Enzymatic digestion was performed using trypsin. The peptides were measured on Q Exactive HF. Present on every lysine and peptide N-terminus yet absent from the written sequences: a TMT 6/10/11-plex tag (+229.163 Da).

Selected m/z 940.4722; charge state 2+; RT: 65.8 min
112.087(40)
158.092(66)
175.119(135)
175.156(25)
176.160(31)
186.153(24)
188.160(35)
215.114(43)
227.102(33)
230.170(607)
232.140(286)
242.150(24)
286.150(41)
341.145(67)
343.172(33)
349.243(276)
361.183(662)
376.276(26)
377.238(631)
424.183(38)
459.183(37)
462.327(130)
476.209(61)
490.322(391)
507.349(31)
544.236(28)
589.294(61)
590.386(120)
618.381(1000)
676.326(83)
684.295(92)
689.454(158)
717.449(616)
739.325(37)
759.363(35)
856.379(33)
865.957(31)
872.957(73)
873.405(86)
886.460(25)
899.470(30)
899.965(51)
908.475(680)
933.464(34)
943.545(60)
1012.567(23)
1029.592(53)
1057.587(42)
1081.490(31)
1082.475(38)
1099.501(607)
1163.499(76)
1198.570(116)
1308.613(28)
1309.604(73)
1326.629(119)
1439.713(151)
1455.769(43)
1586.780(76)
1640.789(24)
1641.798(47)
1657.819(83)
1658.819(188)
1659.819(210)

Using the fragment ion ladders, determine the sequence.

Precursor m/z = 940.4722, charge = 2+, neutral mass = 1878.930 Da.

y series | from C-terminus | start H2O + H+ (19.018):
y1 175.119: +156.101 = R
y2 232.140: +57.021 = G
y3 361.183: +129.043 = E
y4 476.209: +115.026 = D
y5 589.294: +113.085 = L/I
y6 676.326: +87.032 = S
y? 1163.499: +487.173 = a gap (residues unknown)
Whole peptide (MH+) minus the last y ion: 716.44 = a gap (residues unknown)

b ladder from the N-terminus, baseline proton = 1.007:
b1 377.238: +376.231 = F with the terminal +229.16
b2 490.322: +113.084 = L/I
b3 618.381: +128.059 = Q
b4 717.449: +99.068 = V
b6 943.545: +226.096 = a gap consistent with E + P
b7 1057.587: +114.042 = N

Across the two ladders, b 1057.587 to the complement of y 676.326: 147.03 = M(+15.99)

What the steps support is FLQV[gap 226.096]NM[Oxidation]SLDEGR; they leave the rest open. Mass does not tell L from I, so L stands for either.

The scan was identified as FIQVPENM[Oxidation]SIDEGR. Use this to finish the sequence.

226.096 = PE (calculated 226.095)
The peptide's calculated mass is 1878.935 Da.

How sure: 99%
Assignments:
112.087,immonium R-17
158.092,y1-17
175.119,y1
215.114,y2-17
227.102,PE internal
230.170,whole tag
232.140,y2
242.150,IQ internal
341.145,PEN internal
343.172,y3-18
349.243,a1
361.183,y3
377.238,b1
459.183,y4-17
462.327,a2
476.209,y4
490.322,b2
589.294,y5
590.386,a3
618.381,b3
676.326,y6
689.454,a4
717.449,b4
759.363,y7-64
873.405,y8-64
908.475,parent-64^2
943.545,b6
1029.592,a7
1057.587,b7
1099.501,y10-64
1163.499,y10
1198.570,y11-64
1326.629,y12-64
1439.713,y13-64
1455.769,b11-64